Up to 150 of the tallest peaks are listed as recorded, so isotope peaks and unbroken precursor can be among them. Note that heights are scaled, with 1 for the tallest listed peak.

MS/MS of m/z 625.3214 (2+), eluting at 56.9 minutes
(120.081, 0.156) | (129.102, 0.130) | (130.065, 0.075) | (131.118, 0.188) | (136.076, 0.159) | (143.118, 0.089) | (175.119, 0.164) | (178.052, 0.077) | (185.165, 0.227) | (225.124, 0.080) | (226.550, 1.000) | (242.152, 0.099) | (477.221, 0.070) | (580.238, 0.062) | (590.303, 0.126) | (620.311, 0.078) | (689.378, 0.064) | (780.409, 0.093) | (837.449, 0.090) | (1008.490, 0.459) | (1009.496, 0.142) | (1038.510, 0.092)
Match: LQGDFVLC(cam)AAR (99%)
Modified residues: carbamidomethylation on C8; Chemical formula: C54H88N16O16S; Precursor mass error: -0.2 ppm; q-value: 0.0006; Neutral mass: 1248.628 Da; Stretches of unproven order: L1-Q2, G3-F5, C8-A10
Peaks accounted for: y_9 at 1008.490; y_1 at 175.119; imm. F at 120.081; y_9 13C at 1009.496; y_5 at 590.303; b_2 at 242.152; b_2-NH3 at 225.124; y_4 at 477.221; y_6 at 689.378

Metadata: The sample was sourced from Fomitopsis pinicola. The sample was digested using trypsin. Spectra from Orbitrap Exploris 480.